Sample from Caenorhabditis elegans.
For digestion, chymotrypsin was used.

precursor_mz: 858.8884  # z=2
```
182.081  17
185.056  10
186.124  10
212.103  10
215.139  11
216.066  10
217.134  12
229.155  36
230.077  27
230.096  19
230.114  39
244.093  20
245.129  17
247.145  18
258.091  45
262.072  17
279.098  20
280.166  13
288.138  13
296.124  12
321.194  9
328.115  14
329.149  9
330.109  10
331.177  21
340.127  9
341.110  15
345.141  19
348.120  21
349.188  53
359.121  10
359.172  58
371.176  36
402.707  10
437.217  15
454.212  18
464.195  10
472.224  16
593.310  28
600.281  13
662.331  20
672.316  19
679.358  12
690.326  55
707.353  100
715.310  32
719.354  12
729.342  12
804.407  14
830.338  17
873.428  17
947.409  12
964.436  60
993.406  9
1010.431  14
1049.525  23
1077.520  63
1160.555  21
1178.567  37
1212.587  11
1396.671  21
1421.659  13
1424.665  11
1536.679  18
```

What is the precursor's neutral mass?
(m/z − 1.00728) × 2 = 1715.762 Da.

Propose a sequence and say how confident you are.
KGYPFNPC(+57.02)LTQDNY
Match confidence: 99%

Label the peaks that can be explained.
182.081 y1, 186.124 b2, 212.103 NP internal, 215.139 LT internal, 217.134 PF-CO internal, 230.077 DN internal, 230.096 PC(+57.02)-CO internal, 230.114 TQ internal, 244.093 QD internal, 245.129 PF internal, 258.091 PC(+57.02) internal, 279.098 y2-NH3, 296.124 y2, 321.194 a3, 331.177 b3-H2O, 345.141 TQD internal, 349.188 b3, 359.172 PFN internal, 371.176 PC(+57.02)L internal, 402.707 b7++, 472.224 PC(+57.02)LT internal, 593.310 b5, 600.281 PC(+57.02)LTQ internal, 679.358 a6, 690.326 b6-NH3, 707.353 b6, 715.310 PC(+57.02)LTQD internal, 729.342 PFNPC(+57.02)L internal, 804.407 b7, 947.409 b8-NH3, 964.436 b8, 993.406 y8-NH3, 1010.431 y8, 1049.525 a9, 1077.520 b9, 1160.555 b10-H2O, 1178.567 b10, 1421.659 b12

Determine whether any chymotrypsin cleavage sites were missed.
2 found, after F5 and L9.

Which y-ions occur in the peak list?
y1, y2 and y8.

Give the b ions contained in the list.
b2, b3, b5, b6, b7, b8, b9, b10 and b12.